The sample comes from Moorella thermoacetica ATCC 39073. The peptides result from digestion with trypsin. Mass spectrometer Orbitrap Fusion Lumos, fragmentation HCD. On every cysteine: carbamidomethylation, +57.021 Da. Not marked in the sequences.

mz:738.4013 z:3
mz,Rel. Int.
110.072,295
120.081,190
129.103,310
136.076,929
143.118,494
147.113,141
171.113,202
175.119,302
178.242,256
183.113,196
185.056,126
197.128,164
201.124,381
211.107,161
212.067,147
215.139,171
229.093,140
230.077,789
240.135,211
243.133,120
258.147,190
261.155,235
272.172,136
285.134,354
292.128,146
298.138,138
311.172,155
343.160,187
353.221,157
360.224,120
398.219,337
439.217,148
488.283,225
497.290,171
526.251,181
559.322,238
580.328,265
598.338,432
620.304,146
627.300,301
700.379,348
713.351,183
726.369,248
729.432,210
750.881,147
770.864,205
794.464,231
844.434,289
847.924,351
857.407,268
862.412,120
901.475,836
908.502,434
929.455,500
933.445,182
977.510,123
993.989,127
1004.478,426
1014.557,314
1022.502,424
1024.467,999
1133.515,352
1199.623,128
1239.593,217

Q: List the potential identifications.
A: FHLVTPVNYQIGDGLAGAVNK
Match confidence: highly likely

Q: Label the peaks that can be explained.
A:
ion	m/z
Imm-H	110.072
Imm-F	120.081
y1-H2O	129.103
Imm-Y	136.076
y1	147.113
int(GDG)	230.077
y2	261.155
b2	285.134
int(PVN)	311.172
int(IGDG)	343.160
y3	360.224
b3	398.219
y5	488.283
b4	497.290
y6	559.322
b5-H2O	580.328
b5	598.338
y8	729.432
b7	794.464
y10	901.475
b8	908.502
y11	1014.557
b10	1199.623
Probably co-isolated: NNIEFMVTSYEK [z=2] - b2 229.093, y3 439.217, y4 526.251, y5 627.300, y6 726.369, y7 857.407, y8 1004.478, y9 1133.515